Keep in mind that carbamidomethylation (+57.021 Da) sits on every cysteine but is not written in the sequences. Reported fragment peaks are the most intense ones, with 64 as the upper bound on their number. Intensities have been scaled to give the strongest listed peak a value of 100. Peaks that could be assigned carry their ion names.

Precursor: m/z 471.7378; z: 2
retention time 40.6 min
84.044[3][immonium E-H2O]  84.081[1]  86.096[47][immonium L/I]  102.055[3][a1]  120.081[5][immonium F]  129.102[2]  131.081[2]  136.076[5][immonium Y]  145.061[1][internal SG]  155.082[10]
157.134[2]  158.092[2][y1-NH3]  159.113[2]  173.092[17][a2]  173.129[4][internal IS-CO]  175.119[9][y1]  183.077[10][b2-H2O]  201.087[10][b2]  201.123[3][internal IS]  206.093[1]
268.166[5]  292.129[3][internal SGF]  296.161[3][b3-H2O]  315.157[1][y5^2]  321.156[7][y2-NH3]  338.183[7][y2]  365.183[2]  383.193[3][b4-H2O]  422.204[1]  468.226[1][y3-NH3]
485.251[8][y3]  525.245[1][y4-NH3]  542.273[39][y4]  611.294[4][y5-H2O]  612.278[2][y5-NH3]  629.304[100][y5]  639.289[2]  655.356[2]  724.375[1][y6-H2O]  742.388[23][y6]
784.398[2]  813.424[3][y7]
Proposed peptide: EAISGFYR
Confidence: 0.99
Theoretical neutral mass: 941.4607 Da
Matched intensity: 91%
Cleavages seen: 7 of 7
Measured neutral mass: 941.461 Da
Order not shown by the fragments: none

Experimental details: Species sampled: Lathyrus oleraceus. Sample details: material: chloroplast membrane fraction; extract: sucrose gradient membrane fraction, in-gel tryptic digest. The digest was prepared with trypsin. Instrument used: Orbitrap Eclipse.